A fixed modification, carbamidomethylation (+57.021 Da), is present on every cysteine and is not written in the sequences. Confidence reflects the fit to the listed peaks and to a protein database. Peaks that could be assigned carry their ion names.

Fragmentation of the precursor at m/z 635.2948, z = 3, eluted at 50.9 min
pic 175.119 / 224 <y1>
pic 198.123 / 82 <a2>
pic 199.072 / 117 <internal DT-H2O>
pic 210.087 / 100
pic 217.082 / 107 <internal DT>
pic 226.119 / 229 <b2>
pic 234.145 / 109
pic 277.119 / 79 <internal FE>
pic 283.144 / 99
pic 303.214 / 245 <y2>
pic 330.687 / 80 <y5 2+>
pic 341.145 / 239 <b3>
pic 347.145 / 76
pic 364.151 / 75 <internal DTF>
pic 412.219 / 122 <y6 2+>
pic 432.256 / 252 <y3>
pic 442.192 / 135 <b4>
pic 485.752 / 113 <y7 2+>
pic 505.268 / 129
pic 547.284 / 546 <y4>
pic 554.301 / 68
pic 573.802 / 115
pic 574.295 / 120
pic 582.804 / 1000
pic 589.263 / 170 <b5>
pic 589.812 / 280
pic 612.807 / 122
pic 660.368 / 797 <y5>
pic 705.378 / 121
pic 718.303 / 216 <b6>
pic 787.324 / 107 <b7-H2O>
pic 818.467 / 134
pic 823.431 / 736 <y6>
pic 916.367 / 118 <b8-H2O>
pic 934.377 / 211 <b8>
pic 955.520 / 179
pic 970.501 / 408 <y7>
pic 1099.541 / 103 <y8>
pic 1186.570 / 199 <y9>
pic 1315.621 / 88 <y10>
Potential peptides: {"PQDTFESEFYLDEKR": "99%"}
Modified residues: none
Formula: C85H122N20O30
Monoisotopic mass: 1902.8636 Da
Precursor error: -0.5 ppm
Cleavages seen: 13 of 14
Termini: one end was not made by the enzyme
Residues the ladder does not order: P1-Q2

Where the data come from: Sample species: Mus musculus. Recorded for this sample: genotype: wild type; material: platelet releasate; treatment: thrombin 0.5 U/ml; time: 5 min; sex: male. The digest was prepared with trypsin. Fragmentation: HCD; instrument: Q Exactive HF.